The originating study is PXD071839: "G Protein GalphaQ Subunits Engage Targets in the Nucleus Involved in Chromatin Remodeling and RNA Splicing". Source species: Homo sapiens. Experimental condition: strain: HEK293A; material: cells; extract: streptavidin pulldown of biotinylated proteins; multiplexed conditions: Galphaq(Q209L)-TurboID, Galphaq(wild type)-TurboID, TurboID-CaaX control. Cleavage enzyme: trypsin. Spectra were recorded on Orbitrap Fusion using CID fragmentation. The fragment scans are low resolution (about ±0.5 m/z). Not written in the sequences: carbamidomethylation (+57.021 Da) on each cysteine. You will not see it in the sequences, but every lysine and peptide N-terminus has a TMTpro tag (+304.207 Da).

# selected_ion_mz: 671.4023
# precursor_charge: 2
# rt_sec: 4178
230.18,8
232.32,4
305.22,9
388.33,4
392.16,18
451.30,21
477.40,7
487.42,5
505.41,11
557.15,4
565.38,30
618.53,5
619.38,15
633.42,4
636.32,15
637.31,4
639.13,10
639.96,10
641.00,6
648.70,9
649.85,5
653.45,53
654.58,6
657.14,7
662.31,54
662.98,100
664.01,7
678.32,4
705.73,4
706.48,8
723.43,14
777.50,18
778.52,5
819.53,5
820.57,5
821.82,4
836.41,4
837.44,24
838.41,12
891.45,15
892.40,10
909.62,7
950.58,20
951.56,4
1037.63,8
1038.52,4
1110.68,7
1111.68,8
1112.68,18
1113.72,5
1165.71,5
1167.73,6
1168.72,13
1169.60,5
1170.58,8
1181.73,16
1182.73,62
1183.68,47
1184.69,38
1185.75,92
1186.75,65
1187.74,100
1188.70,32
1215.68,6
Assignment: SINSANK
Chance of being right: 0.99
Not ruled out: none close
Elemental formula: C45[13C]14H102N12[15N]4O18
Monoisotopic mass: 1340.7909 Da
Precursor error: -0.6 ppm
Source protein: Low-density lipoprotein receptor-related protein 4 (LRP4, O75096)
Position in protein: 662-668
Protein's organism: Homo sapiens
Stretches of unproven order: none
Peaks accounted for:
392.16: b1
451.30: y1
477.40: a2
487.42: b2-H2O
505.41: b2
565.38: y2
619.38: b3
636.32: y3
637.31: y3+i
662.31: parent-H2O^2
706.48: b4
723.43: y4
777.50: b5
778.52: b5+i
819.53: y5-H2O
837.44: y5
838.41: y5+i
891.45: b6
892.40: b6+i
950.58: y6
951.56: y6+i